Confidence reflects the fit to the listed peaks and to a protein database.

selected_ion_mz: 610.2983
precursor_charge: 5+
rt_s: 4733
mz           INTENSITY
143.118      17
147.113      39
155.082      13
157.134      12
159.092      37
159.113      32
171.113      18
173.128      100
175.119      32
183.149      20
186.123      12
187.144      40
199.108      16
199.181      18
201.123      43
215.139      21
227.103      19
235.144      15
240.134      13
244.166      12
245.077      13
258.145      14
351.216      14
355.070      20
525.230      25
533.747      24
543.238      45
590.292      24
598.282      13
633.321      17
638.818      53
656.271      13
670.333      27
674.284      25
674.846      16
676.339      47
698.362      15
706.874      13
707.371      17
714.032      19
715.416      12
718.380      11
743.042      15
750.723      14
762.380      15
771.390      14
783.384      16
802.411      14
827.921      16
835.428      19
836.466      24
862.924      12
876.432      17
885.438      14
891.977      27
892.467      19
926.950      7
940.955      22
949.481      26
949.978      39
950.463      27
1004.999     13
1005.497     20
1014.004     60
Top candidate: TPESQMFSIEDIQEVRMGHRTEGLEK
Match confidence: 99%
Formula: C128H207N37O45S2
Precursor error: +2.1 ppm
Intensity explained: 43%
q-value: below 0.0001
Stretches of unproven order: T1-P2, E3-Q5, V15-R20, T21-E25
Explained peaks:
| m/z | ion |
|---|---|
| 147.113 | y1 |
| 676.339 | y6 |
| 706.874 | y12 2+ |
| 771.390 | y13 2+ |
| 835.428 | y14 2+ |
| 891.977 | y15 2+ |
| 949.481 | y16 2+ |
| 633.321 | y16 3+ |
| 1014.004 | y17 2+ |
| 714.032 | y18 3+ |
| 743.042 | y19 3+ |
| 950.463 | y24 3+ |
| 199.108 | b2 |
| 543.238 | b5 |
| 674.284 | b6 |
| 258.145 | y2-H2O |
| 698.362 | y12-NH3 2+ |
| 762.380 | y13-H2O 2+ |
| 940.955 | y16-NH3 2+ |
| 1004.999 | y17-H2O 2+ |
| 1005.497 | y17-NH3 2+ |
| 525.230 | b5-H2O |
| 656.271 | b6-H2O |
| 171.113 | a2 |
| 707.371 | y12 2+ iso1 |
| 949.978 | y16 2+ iso1 |

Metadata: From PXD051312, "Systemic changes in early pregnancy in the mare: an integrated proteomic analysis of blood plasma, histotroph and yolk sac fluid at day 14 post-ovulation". Organism of origin: Equus caballus. The peptides come from proteins digested with trypsin. Fragmentation method: HCD.